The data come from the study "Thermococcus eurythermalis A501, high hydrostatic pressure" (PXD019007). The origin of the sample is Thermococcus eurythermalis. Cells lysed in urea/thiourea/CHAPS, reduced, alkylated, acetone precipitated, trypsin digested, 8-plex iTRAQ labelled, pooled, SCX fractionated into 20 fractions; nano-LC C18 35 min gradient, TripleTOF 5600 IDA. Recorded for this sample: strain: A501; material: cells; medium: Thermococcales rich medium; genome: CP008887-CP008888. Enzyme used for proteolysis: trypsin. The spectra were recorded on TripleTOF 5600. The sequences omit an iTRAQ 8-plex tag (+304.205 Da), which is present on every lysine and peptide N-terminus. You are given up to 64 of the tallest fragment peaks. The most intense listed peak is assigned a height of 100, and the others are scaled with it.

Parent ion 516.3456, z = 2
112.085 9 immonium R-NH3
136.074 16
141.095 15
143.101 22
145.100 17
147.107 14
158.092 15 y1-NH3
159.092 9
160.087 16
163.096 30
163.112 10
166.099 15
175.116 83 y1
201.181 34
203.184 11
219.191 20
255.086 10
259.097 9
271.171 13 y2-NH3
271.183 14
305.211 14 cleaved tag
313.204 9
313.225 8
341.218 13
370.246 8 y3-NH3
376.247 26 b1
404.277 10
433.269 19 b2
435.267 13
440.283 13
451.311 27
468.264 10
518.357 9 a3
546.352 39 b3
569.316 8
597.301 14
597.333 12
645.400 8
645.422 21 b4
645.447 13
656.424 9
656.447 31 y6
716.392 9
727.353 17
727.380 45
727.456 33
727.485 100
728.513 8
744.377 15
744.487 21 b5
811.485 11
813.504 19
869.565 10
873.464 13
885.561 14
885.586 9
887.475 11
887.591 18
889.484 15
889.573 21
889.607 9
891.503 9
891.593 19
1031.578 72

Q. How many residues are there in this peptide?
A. It contains 7 residues.

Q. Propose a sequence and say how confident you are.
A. AGLVVLR
P(correct): 0.99
Alternative assignments: none

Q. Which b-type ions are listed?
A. b1, b2, b3, b4 and b5.

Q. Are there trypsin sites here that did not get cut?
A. Count: 0.

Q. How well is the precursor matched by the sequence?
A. m/z calculated: 516.3476. Resulting error: -3.8 ppm.

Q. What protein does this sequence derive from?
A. Phosphoglycolate phosphatase (TEU_06845, A0A097QUC5), residues 117 to 123.